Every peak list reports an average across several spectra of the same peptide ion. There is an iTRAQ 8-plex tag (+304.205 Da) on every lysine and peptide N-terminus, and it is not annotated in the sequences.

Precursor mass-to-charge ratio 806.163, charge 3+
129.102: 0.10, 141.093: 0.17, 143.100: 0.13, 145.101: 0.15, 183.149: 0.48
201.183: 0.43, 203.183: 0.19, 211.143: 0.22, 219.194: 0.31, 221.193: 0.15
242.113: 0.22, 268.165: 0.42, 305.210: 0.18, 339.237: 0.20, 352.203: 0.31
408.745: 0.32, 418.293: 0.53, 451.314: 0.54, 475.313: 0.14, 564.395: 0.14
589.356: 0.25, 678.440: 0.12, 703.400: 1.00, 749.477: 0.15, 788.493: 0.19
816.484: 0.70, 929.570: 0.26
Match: LGNNLLTGTIPLGVANLK
Certainty: almost certain
Modified residues: only the fixed ones | Formula: C95[13C]14H190N28[15N]2O30
Annotated peaks: 183.149 -> int IP-CO, 211.143 -> int IP, 268.165 -> int PLG, 305.210 -> intact tag, 418.293 -> b(1), 451.314 -> y(1), 475.313 -> b(2), 564.395 -> y(2), 589.356 -> b(3), 678.440 -> y(3), 703.400 -> b(4), 749.477 -> y(4), 788.493 -> a(5), 816.484 -> b(5), 929.570 -> b(6)

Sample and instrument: Species of origin: Arabidopsis thaliana. Fragmentation method: HCD.